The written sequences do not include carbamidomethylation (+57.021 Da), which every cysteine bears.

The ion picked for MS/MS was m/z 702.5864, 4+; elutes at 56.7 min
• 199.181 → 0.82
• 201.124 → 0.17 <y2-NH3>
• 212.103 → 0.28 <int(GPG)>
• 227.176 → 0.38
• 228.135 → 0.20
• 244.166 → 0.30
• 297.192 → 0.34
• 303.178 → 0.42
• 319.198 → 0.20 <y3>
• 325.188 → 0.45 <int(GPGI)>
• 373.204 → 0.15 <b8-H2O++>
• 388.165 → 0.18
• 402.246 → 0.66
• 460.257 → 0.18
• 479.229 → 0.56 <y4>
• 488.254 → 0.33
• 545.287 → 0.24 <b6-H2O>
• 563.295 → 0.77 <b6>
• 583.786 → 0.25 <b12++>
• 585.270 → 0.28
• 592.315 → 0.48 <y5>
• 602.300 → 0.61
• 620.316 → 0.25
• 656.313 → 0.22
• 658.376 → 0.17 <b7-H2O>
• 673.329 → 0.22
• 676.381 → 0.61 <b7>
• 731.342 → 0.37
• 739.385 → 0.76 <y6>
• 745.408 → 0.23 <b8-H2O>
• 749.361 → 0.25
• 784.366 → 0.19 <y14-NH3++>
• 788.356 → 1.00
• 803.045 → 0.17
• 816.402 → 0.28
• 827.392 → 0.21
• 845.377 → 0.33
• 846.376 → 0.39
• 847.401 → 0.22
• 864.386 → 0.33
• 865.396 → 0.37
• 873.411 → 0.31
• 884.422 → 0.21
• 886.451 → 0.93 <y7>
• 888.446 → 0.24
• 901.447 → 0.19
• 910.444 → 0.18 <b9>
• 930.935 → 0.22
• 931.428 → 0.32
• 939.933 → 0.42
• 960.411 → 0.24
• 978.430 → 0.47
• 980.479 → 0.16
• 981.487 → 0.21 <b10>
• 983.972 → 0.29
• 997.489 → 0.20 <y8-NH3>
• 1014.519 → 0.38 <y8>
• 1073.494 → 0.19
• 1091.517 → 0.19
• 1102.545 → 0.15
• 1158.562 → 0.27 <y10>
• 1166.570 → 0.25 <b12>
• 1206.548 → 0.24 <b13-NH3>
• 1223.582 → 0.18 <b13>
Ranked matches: {"HTGPGILSM(+15.99)ANAGPNTNGSQFFICTAK": "99%"}
Modified residues: oxidation on M9; Chemical formula: C120H187N35O39S2; Calculated mass: 2806.3167 Da; Intensity explained: 39%; Cleavages seen: 13 of 26; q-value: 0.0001; Measured neutral mass: 2806.316 Da

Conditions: Sample from Homo sapiens. Experimental condition: health: colorectal cancer. Protease for the digest: trypsin. The instrument was Q Exactive, and the fragmentation method was HCD.